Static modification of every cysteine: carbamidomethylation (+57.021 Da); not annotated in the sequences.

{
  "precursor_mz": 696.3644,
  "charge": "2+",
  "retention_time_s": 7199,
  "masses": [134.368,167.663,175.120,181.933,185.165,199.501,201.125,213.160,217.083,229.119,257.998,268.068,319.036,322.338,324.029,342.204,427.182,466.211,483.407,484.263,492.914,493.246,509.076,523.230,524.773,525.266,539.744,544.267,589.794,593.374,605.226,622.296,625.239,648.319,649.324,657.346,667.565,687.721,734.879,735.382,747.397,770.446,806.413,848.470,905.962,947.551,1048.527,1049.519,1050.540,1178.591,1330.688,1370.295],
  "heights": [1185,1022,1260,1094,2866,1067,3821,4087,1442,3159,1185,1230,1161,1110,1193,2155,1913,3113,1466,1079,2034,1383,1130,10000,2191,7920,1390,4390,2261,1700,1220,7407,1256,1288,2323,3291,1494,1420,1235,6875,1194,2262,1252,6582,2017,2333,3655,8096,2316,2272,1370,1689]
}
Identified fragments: y1 = 175.120; int VL-28 = 185.165; a2 = 201.125; int VL = 213.160; int SE = 217.083; b2 = 229.119; int EVL = 342.204; b4-18 = 427.182; y4 = 466.211; y5 = 523.230; b5 = 544.267; y6 = 622.296; b6 = 657.346; y7 = 735.382; y8 = 848.470; y9 = 947.551
Top hit: DISEVLLVGGM[Oxidation]SR - high
Mods: oxidation on M11; Molecular formula: C58H102N16O21S; Theoretical neutral mass: 1390.7126 Da; Error: +1.2 ppm; Termini: one end was not made by the enzyme; Residues the ladder does not order: D1-I2, S3-E4, G10-S12

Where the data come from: organism=Saccharomyces cerevisiae. Sample details: material: mitochondria (mitoplasts); genotype: wild type; extract: anti-succinyllysine enrichment. Proteins were digested with trypsin. Fragmentation was carried out by HCD, with LTQ Orbitrap Elite as the instrument.